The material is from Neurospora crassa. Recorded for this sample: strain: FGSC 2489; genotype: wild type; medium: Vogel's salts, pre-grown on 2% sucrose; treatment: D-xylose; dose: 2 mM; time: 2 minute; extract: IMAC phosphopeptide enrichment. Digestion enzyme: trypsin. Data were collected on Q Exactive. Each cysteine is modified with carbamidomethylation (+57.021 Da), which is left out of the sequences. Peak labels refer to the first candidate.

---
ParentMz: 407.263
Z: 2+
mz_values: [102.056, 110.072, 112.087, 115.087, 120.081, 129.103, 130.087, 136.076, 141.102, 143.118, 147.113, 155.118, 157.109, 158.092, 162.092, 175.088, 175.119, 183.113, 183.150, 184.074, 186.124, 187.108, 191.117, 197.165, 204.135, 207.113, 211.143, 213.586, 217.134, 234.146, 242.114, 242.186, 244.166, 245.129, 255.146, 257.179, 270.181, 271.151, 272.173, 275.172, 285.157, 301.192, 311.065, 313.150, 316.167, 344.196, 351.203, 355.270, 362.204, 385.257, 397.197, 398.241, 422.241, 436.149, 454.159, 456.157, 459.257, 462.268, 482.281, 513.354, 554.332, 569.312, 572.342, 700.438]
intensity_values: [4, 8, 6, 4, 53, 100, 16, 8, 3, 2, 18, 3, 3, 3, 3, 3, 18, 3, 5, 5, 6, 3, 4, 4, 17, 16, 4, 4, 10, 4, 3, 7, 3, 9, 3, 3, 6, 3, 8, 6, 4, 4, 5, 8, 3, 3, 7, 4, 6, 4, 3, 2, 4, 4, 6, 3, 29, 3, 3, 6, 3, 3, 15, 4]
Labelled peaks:
- y1-H2O, 129.103
- y1-NH3, 130.087
- y1, 147.113
- int(PSG), 242.114
- b2, 242.186
- b5^2+, 270.181
- y3, 275.172
- int(PSGA), 313.150
- y4-H2O, 344.196
- b3, 355.270
- y4, 362.204
- y5, 459.257
- y6-H2O, 554.332
- y6, 572.342
- y7, 700.438
Sequences that fit: {"IKLPSGAK": "95%"}
Formula: C37H68N10O10 | Share of listed intensity explained: 44% | Cleavages seen: 6 of 7 | From protein: 60S ribosomal protein L2 (NCU00413, Q7RVQ9) | Species: Neurospora crassa | Stretches of unproven order: G6-A7